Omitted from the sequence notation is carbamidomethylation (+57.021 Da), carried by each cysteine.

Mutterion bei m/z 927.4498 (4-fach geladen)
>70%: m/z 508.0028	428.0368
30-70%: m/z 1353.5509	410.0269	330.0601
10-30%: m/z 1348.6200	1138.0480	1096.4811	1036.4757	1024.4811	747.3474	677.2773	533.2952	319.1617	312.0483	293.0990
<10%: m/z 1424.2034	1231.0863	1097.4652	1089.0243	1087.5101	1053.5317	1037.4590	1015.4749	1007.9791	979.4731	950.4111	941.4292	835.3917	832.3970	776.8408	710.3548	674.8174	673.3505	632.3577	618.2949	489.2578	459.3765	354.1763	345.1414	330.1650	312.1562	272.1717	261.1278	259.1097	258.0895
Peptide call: VIGCSEQSGSIQGLDKPILGDAKPCFSDEEWQR
Match confidence: 0.90
Elemental formula: C158H248N44O55S2; Calculated monoisotopic mass: 3705.7403 Da; Intensity explained: 23%; Protein: Inosose dehydratase (iolE, A6THJ4); Protein's organism: Klebsiella pneumoniae; Residues whose order the peaks leave open: V1-Q12, G13-K16, P17-D21, A22-K23, P24-C25, F26-D28, W31-R33
Fragment ions: internal-SEQ 345.1414; y_3 489.2578; y_4 618.2949; y_10++ 677.2773; y_5 747.3474; y_12++ 776.8408; y_17-H2O++ 1015.4749; y_17++ 1024.4811; y_8 1096.4811; y_21++ 1231.0863; y_10 1353.5509

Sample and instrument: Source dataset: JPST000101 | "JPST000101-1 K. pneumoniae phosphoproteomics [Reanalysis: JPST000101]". Origin (species): Klebsiella pneumoniae. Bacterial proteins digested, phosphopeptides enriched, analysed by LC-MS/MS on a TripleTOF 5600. Sample conditions: extract: phosphopeptide enrichment. Proteins were subjected to digestion with trypsin. Instrument for these spectra: TripleTOF 5600.